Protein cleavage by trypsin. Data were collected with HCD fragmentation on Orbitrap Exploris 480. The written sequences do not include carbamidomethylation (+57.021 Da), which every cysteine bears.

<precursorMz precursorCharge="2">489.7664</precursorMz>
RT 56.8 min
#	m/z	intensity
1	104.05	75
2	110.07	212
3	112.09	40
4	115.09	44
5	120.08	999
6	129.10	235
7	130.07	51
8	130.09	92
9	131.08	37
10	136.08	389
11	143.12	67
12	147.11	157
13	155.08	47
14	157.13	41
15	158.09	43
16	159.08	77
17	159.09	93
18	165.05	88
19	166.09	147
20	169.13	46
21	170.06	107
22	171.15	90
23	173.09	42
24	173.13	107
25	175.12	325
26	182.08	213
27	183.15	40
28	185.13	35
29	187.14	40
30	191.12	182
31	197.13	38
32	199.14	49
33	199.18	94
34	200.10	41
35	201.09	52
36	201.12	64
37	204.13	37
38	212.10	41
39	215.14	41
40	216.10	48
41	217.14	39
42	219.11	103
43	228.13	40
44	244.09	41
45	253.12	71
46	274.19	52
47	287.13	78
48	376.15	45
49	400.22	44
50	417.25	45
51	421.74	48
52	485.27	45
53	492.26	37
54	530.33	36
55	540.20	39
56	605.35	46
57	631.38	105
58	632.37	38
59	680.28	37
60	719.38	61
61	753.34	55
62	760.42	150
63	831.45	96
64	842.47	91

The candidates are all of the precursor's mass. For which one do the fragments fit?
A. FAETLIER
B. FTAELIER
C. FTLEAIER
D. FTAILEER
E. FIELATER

A, which is FAETLIER.

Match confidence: 0.99
Annotation: immonium F 120.08, y1+ 175.12, a2+ 191.12, y6+ 760.42, y5+ 631.38, b2+ 219.11, y7+ 831.45, y2-NH3+ 287.13, y3+ 417.25, y3-NH3+ 400.22, y1-NH3+ 158.09, immonium R-NH3 112.09, y4+ 530.33